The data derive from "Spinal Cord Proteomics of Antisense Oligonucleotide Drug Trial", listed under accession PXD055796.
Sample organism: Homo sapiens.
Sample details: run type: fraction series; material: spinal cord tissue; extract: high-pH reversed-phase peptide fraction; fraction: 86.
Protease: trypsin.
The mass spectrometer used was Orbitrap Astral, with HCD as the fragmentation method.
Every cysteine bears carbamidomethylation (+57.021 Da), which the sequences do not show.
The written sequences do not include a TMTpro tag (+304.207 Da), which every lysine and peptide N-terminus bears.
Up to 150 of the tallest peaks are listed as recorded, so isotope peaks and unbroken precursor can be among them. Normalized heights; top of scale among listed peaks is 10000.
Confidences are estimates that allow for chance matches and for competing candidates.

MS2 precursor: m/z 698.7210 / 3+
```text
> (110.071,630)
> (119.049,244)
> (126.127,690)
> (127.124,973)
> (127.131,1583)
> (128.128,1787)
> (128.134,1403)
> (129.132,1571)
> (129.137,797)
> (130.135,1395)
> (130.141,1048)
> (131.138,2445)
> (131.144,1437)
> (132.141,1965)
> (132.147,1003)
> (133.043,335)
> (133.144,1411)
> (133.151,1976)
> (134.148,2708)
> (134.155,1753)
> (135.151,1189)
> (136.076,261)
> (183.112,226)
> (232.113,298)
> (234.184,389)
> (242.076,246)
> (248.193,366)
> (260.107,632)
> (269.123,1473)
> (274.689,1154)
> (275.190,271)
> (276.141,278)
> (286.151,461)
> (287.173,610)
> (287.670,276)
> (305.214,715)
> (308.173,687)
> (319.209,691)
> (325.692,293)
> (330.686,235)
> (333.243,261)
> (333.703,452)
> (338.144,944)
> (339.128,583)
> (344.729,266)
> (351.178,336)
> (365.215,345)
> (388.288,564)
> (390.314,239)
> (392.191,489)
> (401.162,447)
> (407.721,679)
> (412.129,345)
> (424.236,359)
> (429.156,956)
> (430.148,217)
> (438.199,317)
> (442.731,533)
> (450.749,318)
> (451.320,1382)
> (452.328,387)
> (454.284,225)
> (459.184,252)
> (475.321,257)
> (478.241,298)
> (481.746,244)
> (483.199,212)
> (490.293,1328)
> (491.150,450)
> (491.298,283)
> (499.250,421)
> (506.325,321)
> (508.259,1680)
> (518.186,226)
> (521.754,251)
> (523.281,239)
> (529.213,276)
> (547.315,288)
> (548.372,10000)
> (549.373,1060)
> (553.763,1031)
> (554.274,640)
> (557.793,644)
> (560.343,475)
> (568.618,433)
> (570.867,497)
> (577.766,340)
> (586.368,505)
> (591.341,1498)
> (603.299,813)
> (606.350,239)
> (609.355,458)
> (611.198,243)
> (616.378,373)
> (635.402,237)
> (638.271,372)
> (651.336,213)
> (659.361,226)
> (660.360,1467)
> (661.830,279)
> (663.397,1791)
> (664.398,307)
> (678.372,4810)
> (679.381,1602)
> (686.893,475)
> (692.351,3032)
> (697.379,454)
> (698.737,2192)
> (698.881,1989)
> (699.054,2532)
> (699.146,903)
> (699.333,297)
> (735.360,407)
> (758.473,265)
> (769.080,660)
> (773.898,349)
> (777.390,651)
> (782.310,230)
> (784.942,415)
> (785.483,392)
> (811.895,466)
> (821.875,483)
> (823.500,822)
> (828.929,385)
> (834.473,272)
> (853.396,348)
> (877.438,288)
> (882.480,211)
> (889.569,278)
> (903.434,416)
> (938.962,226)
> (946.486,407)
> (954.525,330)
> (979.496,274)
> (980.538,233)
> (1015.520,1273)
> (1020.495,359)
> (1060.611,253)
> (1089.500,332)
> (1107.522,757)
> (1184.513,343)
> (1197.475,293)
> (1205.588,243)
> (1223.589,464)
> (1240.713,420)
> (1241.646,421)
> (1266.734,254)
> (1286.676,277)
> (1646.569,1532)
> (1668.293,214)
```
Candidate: GQTSPGNCVLLDPK (confident)
Backbone bonds with an ion: 9 of 13
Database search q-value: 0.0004
From protein: Lymphocyte antigen 75 (LY75, O60449)
Protein positions: 1481-1494
Species: Homo sapiens
Observed mass: 2093.141 Da
Order not fixed by the main ion series: G1-Q2, G6-N7, C8-V9
Fragment ions: 126.127 (tag reporter), 127.124 (tag reporter), 127.131 (tag reporter), 128.128 (tag reporter), 128.134 (tag reporter), 129.132 (tag reporter), 129.137 (tag reporter), 130.135 (tag reporter), 130.141 (tag reporter), 131.138 (tag reporter), 131.144 (tag reporter), 132.141 (tag reporter), 132.147 (tag reporter), 133.043 (immonium C(cam)), 133.144 (tag reporter), 133.151 (tag reporter), 134.148 (tag reporter), 134.155 (tag reporter), 135.151 (tag reporter), 269.123 (int PGN), 274.689 (y2++), 275.190 (y2++ isotope), 305.214 (whole tag), 429.156 (int PGNC), 451.320 (y1), 490.293 (b2), 491.298 (b2 isotope), 548.372 (y2), 549.373 (y2 isotope), 591.341 (b3), 660.360 (y9++), 663.397 (y3), 664.398 (y3 isotope), 678.372 (b4), 679.381 (b4 isotope), 758.473 (y4-H2O), 889.569 (y5), 946.486 (b7), 1089.500 (b8-NH3), 1205.588 (b9)